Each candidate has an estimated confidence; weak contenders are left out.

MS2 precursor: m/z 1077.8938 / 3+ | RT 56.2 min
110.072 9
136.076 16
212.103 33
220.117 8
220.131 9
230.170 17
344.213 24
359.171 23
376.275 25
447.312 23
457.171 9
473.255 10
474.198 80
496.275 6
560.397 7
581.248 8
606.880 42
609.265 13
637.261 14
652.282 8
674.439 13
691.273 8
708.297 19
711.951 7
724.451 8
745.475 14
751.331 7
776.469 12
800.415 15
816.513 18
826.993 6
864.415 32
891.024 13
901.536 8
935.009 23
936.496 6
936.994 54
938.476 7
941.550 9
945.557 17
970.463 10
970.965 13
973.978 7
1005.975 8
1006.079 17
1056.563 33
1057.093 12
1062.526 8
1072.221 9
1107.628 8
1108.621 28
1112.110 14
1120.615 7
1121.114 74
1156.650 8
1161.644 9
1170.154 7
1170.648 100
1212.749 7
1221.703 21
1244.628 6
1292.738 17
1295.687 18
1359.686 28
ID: [+229.1629]-NEM[+15.9949]MLPAVLDPW[+31.9898]AGHALYEAANLAK[+229.1629] (possible, 45%) / [+229.1629]-NEMM[+15.9949]LPAVLDPW[+31.9898]AGHALYEAANLAK[+229.1629] (possible, 45%)
Same sequence; the site is what is uncertain.
Source protein: Electron transfer flavoprotein subunit beta (DQK91_00990, A0A6P1ZL71) | Location: 32-56 | Neutral mass: 3230.660 Da
Marked peaks (best match): {"110.072": "immonium H", "136.076": "immonium Y", "230.170": "cleaved tag", "344.213": "b1", "376.275": "y1", "447.312": "y2", "473.255": "b2", "496.275": "internal PAVLD", "560.397": "y3", "581.248": "internal PW[+31.9898]AGH", "652.282": "internal PW[+31.9898]AGHA", "674.439": "y4", "745.475": "y5", "751.331": "b4", "800.415": "b5-CH4SO", "816.513": "y6", "864.415": "b5", "936.994": "y15++", "945.557": "y7", "970.463": "b15++", "970.965": "b15++ iso1", "1005.975": "b16++", "1056.563": "precursor-CH4SO+++", "1062.526": "b17++", "1072.221": "precursor-NH3+++", "1108.621": "y8", "1221.703": "y9", "1292.738": "y10", "1295.687": "b10-CH4SO", "1359.686": "b10"}

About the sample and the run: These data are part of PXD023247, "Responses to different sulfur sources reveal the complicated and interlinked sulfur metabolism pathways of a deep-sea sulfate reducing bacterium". The sample was prepared from Oceanidesulfovibrio marinus. A sulfate-reducing bacterium isolated from deep-sea cold seep sediment was grown in sulfate-reducing medium with different added sulfur sources (sulfate, thiosulfate, sulfite, sulfide) or incubated in situ at a cold seep versus the laboratory, and its proteome was compared by TMT-labelled quantitative proteomics. The runs are high-pH reverse-phase fractions of a pooled TMT-labelled peptide mixture. Recorded for this sample: run type: fraction series; strain: CS1; material: cells. The enzyme used for digestion was trypsin. The mass spectrometer used was Q Exactive Plus, with HCD as the fragmentation method.